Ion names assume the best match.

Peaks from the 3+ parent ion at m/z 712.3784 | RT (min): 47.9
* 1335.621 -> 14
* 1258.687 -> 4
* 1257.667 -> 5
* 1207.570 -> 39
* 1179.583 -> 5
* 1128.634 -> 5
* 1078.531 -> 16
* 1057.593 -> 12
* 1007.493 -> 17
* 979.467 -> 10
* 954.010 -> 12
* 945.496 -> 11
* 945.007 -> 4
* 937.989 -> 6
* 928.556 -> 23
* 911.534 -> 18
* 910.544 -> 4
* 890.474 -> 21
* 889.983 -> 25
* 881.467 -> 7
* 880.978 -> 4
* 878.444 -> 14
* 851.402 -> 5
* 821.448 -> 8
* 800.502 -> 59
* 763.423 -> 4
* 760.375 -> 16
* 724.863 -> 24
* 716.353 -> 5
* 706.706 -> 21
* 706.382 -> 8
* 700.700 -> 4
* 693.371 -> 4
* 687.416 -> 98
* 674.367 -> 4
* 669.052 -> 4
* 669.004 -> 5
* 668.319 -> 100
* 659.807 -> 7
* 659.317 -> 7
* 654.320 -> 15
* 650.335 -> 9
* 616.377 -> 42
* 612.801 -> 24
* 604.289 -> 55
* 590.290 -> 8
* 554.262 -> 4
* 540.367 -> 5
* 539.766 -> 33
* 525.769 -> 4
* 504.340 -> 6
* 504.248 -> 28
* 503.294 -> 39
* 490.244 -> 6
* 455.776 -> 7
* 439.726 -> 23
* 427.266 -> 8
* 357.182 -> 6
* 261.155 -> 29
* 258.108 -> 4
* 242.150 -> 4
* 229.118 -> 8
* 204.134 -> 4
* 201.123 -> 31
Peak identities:
| m/z | ion |
|---|---|
| 204.13 | y2 |
| 261.16 | y3 |
| 503.29 | y4 |
| 616.38 | y5 |
| 687.42 | y6 |
| 800.50 | y7 |
| 928.56 | y8 |
| 1057.59 | y9 |
| 1128.63 | y10 |
| 1257.67 | y11 |
| 821.45 | y14 2+ |
| 889.98 | y15 2+ |
| 954.01 | y16 2+ |
| 229.12 | b2 |
| 357.18 | b3 |
| 650.34 | b5 |
| 763.42 | b6 |
| 878.44 | b7 |
| 439.73 | b7 2+ |
| 1007.49 | b8 |
| 504.25 | b8 2+ |
| 1078.53 | b9 |
| 539.77 | b9 2+ |
| 1207.57 | b10 |
| 604.29 | b10 2+ |
| 1335.62 | b11 |
| 668.32 | b11 2+ |
| 724.86 | b12 2+ |
| 760.38 | b13 2+ |
| 937.99 | b15 2+ |
| 911.53 | y8-NH3 |
| 880.98 | y15-H2O 2+ |
| 881.47 | y15-NH3 2+ |
| 945.01 | y16-H2O 2+ |
| 945.50 | y16-NH3 2+ |
| 659.32 | b11-H2O 2+ |
| 659.81 | b11-NH3 2+ |
| 716.35 | b12-NH3 2+ |
| 201.12 | a2 |
| 706.38 | prec-H2O 3+ |
| 706.71 | prec-NH3 3+ |
| 242.15 | internal-LQ |
| 258.11 | internal-EQ |
| 427.27 | internal-ALK(+114.04) |
Match: DLQHRLDEAEQLALK(+114.04)GGK
Confidence in the match: tentative
Alternative assignments: DLQHRLDEAEQIALK(+114.04)GGK, tentative
The I/L forms fit the peaks equally well.

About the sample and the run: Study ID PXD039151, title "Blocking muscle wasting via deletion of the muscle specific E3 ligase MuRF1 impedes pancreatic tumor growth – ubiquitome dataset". The sample originates from Mus musculus. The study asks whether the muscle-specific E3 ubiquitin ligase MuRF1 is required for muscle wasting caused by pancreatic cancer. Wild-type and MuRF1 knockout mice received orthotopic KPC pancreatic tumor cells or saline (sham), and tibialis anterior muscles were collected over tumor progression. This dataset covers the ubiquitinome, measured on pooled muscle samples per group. Sample conditions: material: tibialis anterior muscle (pooled); extract: diGly (K-ε-GG) ubiquitin remnant peptide enrichment. Digest: trypsin. The measurements used Orbitrap Fusion Lumos as the mass spectrometer and HCD for fragmentation.